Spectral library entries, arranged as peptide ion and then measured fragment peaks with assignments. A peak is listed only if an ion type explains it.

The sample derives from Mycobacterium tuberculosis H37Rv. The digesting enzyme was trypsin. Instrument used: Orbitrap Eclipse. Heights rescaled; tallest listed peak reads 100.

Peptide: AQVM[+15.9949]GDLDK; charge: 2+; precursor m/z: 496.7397
129.102	22	y1-18
130.086	12	y1-17
147.113	16	y1
172.108	4	a2
183.077	57	b2-17
200.103	89	b2
205.065	4	internal-M[+15.9949]G
247.112	7	internal-VM[+15.9949]
262.140	16	y2
299.172	14	b3
315.658	5	y6-64(2+)
320.092	12	internal-M[+15.9949]GD
347.658	6	y6(2+)
365.193	7	y7-64(2+)
375.225	21	y3
397.191	11	y7(2+)
419.160	9	internal-VM[+15.9949]GD
433.174	5	internal-M[+15.9949]GDL
452.216	23	y8-18(2+)
490.248	8	y4
547.273	56	y5
630.309	36	y6-64
694.307	67	y6
729.377	93	y7-64
775.365	5	y7-18
793.375	100	y7
904.404	12	y8-17
Conf.: confident

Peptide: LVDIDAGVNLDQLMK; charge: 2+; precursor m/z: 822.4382
129.102	20	y1-18
130.086	7	y1-17
147.113	11	y1
185.165	90	a2
213.160	38	b2
244.094	10	internal-DAG
278.154	12	y2
300.156	11	internal-IDA
328.188	100	b3
357.178	14	internal-LDQ
391.241	10	y3
415.185	9	internal-DIDA
471.222	9	internal-NLDQ
502.272	11	y4-17
519.296	28	y4
556.301	10	b5
634.325	27	y5
747.406	19	y6
844.424	8	y7-17
861.450	49	y7
960.526	22	y8
1017.539	68	y9
1088.576	54	y10
1186.580	7	y11-17
1203.603	74	y11
1316.687	19	y12
1431.714	33	y13
Conf.: confident